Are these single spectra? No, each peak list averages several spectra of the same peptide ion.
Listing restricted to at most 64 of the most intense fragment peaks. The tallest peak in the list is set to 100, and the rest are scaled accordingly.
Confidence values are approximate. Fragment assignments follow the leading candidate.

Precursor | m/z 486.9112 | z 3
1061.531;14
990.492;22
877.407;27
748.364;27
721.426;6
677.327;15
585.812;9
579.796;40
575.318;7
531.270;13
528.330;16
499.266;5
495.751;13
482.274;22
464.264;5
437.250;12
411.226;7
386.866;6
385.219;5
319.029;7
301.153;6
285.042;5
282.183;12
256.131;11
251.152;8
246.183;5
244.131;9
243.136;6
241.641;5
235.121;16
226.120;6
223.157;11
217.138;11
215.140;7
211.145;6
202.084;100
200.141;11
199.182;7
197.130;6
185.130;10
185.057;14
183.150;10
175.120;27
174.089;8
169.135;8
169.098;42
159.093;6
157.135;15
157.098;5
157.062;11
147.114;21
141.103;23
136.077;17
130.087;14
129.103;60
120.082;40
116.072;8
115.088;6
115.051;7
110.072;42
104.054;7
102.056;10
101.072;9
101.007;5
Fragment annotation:
202.084,b2
579.796,y10^2
877.407,y7
175.120,y1
748.364,y6
990.492,y8
528.330,y4
677.327,y5
185.057,b2-NH3
1061.531,y9
495.751,y8^2
531.270,y9^2
282.183,internal-PAL
102.056,immonium E
101.072,immonium Q
174.089,a2
411.226,internal-PALE
301.153,b3
386.866,y10^3
Peptide call: SNVPALEAC(+45.99)PQKR
ID confidence: 0.99
Competing matches: none found
Share of listed intensity explained: 41% | Bond coverage: 9 of 12 | Source protein: Small ribosomal subunit protein uS12 (rpsL, P0A7S3) | Species: Escherichia coli

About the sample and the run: The sample is from Escherichia coli. For these spectra the fragmentation method was HCD.